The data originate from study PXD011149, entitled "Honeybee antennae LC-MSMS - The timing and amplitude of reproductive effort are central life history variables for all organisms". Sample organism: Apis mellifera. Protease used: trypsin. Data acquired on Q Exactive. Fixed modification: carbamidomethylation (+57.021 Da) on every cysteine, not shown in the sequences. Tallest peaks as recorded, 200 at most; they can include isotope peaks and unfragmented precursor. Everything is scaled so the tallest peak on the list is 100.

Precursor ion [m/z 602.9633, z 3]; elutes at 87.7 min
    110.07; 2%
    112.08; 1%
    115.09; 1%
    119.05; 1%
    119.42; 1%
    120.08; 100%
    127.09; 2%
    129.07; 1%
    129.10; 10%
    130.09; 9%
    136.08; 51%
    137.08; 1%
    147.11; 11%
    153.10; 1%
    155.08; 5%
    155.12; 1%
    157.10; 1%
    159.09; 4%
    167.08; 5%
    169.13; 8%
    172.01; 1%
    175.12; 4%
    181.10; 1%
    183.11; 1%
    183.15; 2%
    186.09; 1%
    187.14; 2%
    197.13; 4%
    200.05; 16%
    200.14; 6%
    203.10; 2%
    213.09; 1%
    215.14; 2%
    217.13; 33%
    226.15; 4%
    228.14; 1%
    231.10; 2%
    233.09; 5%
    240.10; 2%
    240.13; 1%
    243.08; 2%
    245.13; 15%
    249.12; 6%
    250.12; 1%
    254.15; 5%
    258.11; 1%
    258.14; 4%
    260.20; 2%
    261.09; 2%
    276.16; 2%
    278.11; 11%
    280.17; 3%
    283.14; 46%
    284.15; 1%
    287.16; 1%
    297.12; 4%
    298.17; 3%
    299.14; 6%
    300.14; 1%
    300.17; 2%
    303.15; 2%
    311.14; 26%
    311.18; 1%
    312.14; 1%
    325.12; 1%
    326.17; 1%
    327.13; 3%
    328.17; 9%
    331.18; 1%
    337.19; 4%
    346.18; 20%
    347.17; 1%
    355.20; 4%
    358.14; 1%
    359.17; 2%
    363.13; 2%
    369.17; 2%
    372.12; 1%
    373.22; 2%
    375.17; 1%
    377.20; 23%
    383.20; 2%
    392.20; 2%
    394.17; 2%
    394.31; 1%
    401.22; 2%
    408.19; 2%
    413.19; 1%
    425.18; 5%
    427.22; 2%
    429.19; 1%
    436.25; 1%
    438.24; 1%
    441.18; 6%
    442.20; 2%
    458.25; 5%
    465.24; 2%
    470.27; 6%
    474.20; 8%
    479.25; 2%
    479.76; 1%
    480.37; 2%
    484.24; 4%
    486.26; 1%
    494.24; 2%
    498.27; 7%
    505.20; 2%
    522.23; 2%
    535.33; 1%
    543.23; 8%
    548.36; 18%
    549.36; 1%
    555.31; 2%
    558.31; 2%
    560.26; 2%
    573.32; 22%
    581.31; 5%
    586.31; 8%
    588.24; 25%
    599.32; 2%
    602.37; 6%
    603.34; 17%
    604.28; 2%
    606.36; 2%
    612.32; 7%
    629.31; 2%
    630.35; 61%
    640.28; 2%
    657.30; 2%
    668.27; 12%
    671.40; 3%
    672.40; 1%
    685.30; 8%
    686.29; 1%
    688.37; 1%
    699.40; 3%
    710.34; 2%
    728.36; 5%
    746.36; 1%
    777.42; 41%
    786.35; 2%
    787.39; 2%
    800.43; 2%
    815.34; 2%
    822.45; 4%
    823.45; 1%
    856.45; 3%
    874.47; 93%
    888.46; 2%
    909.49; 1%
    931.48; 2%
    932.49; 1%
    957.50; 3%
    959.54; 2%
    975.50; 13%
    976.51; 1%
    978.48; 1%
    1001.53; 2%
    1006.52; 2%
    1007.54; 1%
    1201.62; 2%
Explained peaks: 120.08 (imm F); 127.09 (internal GP-CO); 129.10 (y1-H2O); 130.09 (y1-NH3); 136.08 (imm Y); 137.08 (imm Y isotope); 147.11 (y1); 155.08 (internal GP); 169.13 (internal PV-CO); 197.13 (internal PV); 203.10 (internal TE-CO); 213.09 (internal TE-H2O); 217.13 (internal PF-CO); 231.10 (internal TE); 245.13 (internal PF); 249.12 (internal FT); 250.12 (internal YN-CO); 254.15 (internal GPV); 258.14 (y2-H2O); 276.16 (y2); 278.11 (internal YN); 280.17 (internal PVT-H2O); 283.14 (a2); 284.15 (a2 isotope); 287.16 (y5++); 298.17 (internal PVT); 299.14 (internal YY-CO); 311.14 (b2); 312.14 (b2 isotope); 327.13 (internal YY); 328.17 (internal PFT-H2O); 346.18 (internal PFT); 355.20 (internal GPVT); 359.17 (internal NPF); 375.17 (internal YNP); 377.20 (y3); 401.22 (internal FGPV); 427.22 (internal PVTE); 441.18 (internal YYN); 474.20 (b3); 479.25 (y9-H2O++); 498.27 (internal PFGPV); 522.23 (internal YNPF); 555.31 (y5-H2O); 573.32 (y5); 588.24 (b4); 599.32 (internal PFGPVT); 630.35 (y6); 657.30 (a5); 668.27 (b5-NH3); 685.30 (b5); 777.42 (y7); 815.34 (b6-NH3); 874.47 (y8); 957.50 (y9-H2O); 975.50 (y9); 976.51 (y9 isotope); 1201.62 (y11-H2O)
ID: FYYNPFTPFGPVTEK (99%)
Calculated mass: 1805.8665 Da
Mass error: +0.9 ppm
Matched intensity: 73%
Order not fixed by the main ion series: F1-Y2, P11-V12